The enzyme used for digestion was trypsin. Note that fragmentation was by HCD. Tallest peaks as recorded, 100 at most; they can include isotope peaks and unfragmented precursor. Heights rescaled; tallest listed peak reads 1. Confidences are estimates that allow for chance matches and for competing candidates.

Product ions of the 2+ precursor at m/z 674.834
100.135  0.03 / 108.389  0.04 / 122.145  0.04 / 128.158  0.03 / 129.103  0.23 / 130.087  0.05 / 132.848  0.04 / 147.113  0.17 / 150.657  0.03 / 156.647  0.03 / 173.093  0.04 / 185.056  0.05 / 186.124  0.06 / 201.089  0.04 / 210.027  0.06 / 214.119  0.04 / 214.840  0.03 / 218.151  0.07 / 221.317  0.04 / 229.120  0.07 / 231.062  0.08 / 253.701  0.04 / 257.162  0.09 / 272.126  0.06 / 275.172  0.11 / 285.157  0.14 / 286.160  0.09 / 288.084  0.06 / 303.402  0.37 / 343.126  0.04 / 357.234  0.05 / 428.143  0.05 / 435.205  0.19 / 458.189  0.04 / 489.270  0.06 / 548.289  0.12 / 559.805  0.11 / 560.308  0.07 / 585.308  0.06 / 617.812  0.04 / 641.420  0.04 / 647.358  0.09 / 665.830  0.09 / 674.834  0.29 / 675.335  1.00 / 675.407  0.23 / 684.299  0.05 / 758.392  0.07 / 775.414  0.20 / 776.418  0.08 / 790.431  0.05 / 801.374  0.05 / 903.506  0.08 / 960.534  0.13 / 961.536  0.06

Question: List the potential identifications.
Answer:
1. DDGTGKQVLC[+57.0215]GAK: 99%

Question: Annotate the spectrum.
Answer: 129.103 y1-H2O; 130.087 y1-NH3; 147.113 y1; 186.124 internal GK; 218.151 y2; 231.062 b2; 257.162 y3-H2O; 275.172 y3; 288.084 b3; 428.143 b5-H2O; 435.205 y4; 548.289 y5; 559.805 y11^2+; 560.308 y11^2+ isotope; 647.358 y6; 665.830 precursor-H2O^2+; 674.834 precursor^2+; 684.299 b7-H2O; 758.392 y7-NH3; 775.414 y7; 776.418 y7 isotope; 801.374 b8; 903.506 y8; 960.534 y9; 961.536 y9 isotope